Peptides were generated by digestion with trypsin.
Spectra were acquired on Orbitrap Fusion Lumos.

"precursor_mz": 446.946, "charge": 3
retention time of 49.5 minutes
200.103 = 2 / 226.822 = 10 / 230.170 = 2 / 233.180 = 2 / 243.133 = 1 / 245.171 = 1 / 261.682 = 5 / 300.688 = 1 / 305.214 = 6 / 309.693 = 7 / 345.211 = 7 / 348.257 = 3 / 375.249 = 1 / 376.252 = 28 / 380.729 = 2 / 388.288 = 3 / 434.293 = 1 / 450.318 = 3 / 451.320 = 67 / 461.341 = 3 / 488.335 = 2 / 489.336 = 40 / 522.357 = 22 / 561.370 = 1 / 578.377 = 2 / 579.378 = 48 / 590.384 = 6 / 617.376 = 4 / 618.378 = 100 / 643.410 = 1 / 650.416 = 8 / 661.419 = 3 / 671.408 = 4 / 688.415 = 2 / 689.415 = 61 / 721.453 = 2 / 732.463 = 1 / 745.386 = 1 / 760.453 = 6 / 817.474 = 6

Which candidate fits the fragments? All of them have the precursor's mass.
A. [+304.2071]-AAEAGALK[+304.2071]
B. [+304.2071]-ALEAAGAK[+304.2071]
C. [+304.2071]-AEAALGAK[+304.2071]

[+304.2071]-ALEAAGAK[+304.2071], listed as B.

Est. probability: 99%
Ion assignments: 618.38 b3, 451.32 y1, 689.42 b4, 579.38 y3, 489.34 b2, 376.25 b1, 522.36 y2, 650.42 y4, 590.38 a3, 760.45 b5, 305.21 intact tag, 817.47 b6, 261.68 y2(2+), 671.41 b4-H2O, 461.34 a2, 348.26 a1, 661.42 a4, 200.10 int AAG, 721.45 y5, 243.13 int LE, 561.37 y3-H2O, 434.29 y1-NH3, 732.46 a5